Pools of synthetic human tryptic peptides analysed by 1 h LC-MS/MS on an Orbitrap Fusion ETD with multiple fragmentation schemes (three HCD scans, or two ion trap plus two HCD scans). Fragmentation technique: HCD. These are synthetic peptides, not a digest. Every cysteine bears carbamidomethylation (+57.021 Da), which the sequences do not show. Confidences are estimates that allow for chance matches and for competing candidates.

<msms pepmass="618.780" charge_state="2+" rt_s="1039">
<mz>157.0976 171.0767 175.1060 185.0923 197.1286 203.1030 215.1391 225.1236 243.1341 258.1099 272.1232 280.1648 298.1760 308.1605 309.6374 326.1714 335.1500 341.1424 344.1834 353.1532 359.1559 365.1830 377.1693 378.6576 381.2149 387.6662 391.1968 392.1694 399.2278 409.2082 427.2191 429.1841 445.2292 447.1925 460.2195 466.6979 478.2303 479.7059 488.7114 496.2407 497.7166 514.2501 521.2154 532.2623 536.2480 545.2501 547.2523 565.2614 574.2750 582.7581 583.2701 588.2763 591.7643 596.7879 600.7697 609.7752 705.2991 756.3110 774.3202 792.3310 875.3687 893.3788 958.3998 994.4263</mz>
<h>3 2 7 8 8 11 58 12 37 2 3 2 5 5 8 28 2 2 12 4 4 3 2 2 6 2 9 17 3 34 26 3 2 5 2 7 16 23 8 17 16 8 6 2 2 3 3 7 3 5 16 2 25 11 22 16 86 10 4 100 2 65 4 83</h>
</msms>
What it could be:
  ELTTSSPEGCR, probability 0.99
Modified residues: only the fixed ones; Elemental formula: C48H81N15O21S; Share of listed intensity explained: 71%; Observed mass: 1235.545 Da
Peak labels:
335.1500: y2
392.1694: y3
521.2154: y4
309.6374: y5^2
705.2991: y6
353.1532: y6^2
792.3310: y7
893.3788: y8
447.1925: y8^2
994.4263: y9
497.7166: y9^2
243.1341: b2
344.1834: b3
445.2292: b4
532.2623: b5
774.3202: y7-H2O
387.6662: y7-H2O^2
875.3687: y8-H2O
488.7114: y9-H2O^2
545.2501: y10-H2O^2
225.1236: b2-H2O
326.1714: b3-H2O
427.2191: b4-H2O
514.2501: b5-H2O
215.1391: a2
609.7752: precursor-H2O^2
157.0976: internal-SP-CO
175.1060: internal-TT-CO
185.0923: internal-SP
203.1030: internal-TT
272.1232: internal-SSP
377.1693: internal-TTSS